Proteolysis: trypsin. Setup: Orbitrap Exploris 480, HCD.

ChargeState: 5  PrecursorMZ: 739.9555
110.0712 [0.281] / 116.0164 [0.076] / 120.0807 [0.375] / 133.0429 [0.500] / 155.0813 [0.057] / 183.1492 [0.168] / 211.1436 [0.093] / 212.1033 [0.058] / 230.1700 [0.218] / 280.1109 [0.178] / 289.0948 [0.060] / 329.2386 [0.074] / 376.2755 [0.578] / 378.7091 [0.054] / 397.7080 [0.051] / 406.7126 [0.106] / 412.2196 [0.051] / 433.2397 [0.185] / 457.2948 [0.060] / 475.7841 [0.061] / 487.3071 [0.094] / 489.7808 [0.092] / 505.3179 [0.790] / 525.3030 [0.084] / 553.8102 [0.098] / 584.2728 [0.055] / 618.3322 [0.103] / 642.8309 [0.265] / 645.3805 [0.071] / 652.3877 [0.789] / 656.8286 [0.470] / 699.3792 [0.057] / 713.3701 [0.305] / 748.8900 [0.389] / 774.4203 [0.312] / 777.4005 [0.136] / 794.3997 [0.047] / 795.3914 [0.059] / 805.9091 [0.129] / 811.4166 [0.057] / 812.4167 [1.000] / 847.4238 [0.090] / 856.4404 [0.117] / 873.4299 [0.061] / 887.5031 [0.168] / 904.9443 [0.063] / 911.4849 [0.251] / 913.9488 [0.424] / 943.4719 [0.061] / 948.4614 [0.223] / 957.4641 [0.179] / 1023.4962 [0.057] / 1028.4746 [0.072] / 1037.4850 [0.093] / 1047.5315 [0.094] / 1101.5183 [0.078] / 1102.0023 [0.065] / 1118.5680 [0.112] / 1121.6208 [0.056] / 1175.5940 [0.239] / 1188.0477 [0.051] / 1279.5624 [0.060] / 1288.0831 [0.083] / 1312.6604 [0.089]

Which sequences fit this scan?
1. [TMT6plex]-VQSTELC[Carbamidomethyl]AGHLAGGTDSC[Carbamidomethyl]QGDSGGPLVC[Carbamidomethyl]FEK[TMT6plex]	very strong, 99%

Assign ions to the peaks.
| m/z | ion |
|---|---|
| 812.4167 | y4 |
| 505.3179 | y2 |
| 652.3877 | y3 |
| 376.2755 | y1 |
| 133.0429 | immonium C(cam) |
| 656.8286 | b10^2 |
| 913.9488 | b16^2 |
| 748.8900 | b12^2 |
| 120.0807 | immonium F |
| 774.4203 | b5 |
| 713.3701 | b11^2 |
| 110.0712 | immonium H |
| 911.4849 | y5 |
| 1175.5940 | b9 |
| 948.4614 | b17-H2O^2 |
| 230.1700 | tag ion |
| 957.4641 | b17^2 |
| 183.1492 | internal PL-CO |
| 887.5031 | b6 |
| 777.4005 | b13^2 |
| 805.9091 | b14^2 |
| 856.4404 | b15^2 |
| 1118.5680 | b8 |
| 406.7126 | y4^2 |
| 618.3322 | y9^2 |
| 487.3071 | y2-H2O |
| 1047.5315 | b7 |
| 1037.4850 | b18^2 |
| 211.1436 | internal PL |
| 847.4238 | b15-H2O^2 |
| 1312.6604 | b10 |
| 1288.0831 | b24^2 |
| 1101.5183 | b19^2 |
| 329.2386 | b1 |
| 1028.4746 | b18-H2O^2 |
| 645.3805 | b4 |
| 904.9443 | b16-H2O^2 |
| 457.2948 | b2 |
| 1279.5624 | b24-NH3^2 |
| 289.0948 | internal C[Carbamidomethyl]Q |
| 795.3914 | y4-NH3 |
| 212.1033 | internal GGP |
| 155.0813 | internal GP |
| 1121.6208 | y7 |
| 397.7080 | y4-H2O^2 |
| 794.3997 | y4-H2O |

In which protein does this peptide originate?
Plasminogen (PLG, P00747), residues 739 to 769.

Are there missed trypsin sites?
It has none.

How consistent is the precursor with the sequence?
The error is -0.5 ppm relative to the theoretical m/z of 739.9559.